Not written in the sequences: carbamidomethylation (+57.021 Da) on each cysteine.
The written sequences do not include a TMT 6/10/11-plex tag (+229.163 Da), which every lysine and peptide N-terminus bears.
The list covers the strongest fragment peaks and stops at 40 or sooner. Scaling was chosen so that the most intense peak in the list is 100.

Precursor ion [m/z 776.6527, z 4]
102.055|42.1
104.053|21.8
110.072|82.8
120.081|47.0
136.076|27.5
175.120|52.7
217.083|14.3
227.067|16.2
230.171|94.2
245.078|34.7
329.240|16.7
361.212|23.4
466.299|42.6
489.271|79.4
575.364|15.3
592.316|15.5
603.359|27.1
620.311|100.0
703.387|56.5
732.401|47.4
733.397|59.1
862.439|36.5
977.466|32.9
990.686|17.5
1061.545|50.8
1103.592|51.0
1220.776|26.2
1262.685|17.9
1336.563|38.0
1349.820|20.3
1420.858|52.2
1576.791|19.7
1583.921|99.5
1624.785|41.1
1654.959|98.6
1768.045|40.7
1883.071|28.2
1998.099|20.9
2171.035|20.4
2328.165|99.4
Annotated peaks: y1+ +R 175.120; y4+ +KKT 990.686; y6+ +TE 1220.776; y7+ +E 1349.820; y8+ +A 1420.858; y9+ +Y 1583.921; y10+ +A 1654.959; y11+ +L 1768.045; y12+ +D 1883.071; y13+ +D 1998.099; b1+ +M 361.212; b2+ +Q 489.271; b3+ +M 620.311; b4+ +L 733.397; b5+ +E 862.439; b6+ +D 977.466; b9+ +EDD 1336.563; a3+ 592.316; internal ED-CO 217.083; internal ED-H2O 227.067; internal ED 245.078; E immonium 102.055; M immonium 104.053; Y immonium 136.076; tag ion 230.171
Potential peptides: {"MQMLEDEDDLAYAETEKKTR": "confident"}
Modified residues: only the fixed ones
Elemental formula: C124[13C]12H222N29[15N]3O45S2
Calculated monoisotopic mass: 3102.5822 Da
Mass error: -0.2 ppm
Matched intensity: 63%
Source protein: Cytoplasmic dynein 1 heavy chain 1 (DYNC1H1, Q14204)
Position in protein: 4346-4365
Neutral mass: 3102.582 Da
Order taken from the database: T15-E16, K17-T19

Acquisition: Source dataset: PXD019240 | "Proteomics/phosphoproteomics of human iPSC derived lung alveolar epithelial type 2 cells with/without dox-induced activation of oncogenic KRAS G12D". The sample originates from Homo sapiens. Recorded for this sample: strain: iPSC line with NKX2-1 GFP and SFTPC tdTomato reporters; material: iPSC-derived alveolar epithelial type 2 cells; genotype: doxycycline-inducible KRAS G12D in AAVS1; extract: whole proteome; tmt mix: doxycycline vs vehicle. Proteins were cut into peptides with trypsin. The data come from Q Exactive HF-X. The software merged each recognised isotope cluster into one peak at charge 1.